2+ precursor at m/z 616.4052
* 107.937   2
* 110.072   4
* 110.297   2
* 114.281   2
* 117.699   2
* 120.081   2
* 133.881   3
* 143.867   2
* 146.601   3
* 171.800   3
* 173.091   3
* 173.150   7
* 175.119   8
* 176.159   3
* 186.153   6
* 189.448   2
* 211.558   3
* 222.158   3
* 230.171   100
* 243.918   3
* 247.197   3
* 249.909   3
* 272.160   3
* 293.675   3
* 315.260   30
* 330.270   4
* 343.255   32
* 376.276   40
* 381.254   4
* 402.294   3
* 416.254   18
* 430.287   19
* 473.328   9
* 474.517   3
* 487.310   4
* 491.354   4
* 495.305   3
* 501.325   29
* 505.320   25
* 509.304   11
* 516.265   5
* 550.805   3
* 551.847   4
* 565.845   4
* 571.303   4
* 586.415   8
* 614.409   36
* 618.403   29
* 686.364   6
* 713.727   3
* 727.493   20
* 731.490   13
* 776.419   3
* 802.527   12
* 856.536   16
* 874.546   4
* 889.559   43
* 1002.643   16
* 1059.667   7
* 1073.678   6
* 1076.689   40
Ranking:
  (tmt)-ISALLEK(tmt) (prob. 0.65)
  (tmt)-ISAIIEK(tmt) (prob. 0.35)
Peak assignments (top candidate): cleaved tag 230.171, int(SAL) 272.160, a1 315.260, b1 343.255, y1 376.276, a2 402.294, b2 430.287, a3 473.328, y2-H2O 487.310, b3 501.325, y2 505.320, a4 586.415, b4 614.409, y3 618.403, b5 727.493, y4 731.490, y5 802.527, b6 856.536, y6 889.559

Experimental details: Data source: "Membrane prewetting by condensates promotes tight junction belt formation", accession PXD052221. Source species: Canis lupus familiaris. Conditions of this sample: strain: MDCK-II. Enzyme used for proteolysis: trypsin. The mass spectrometer was Orbitrap Fusion Lumos.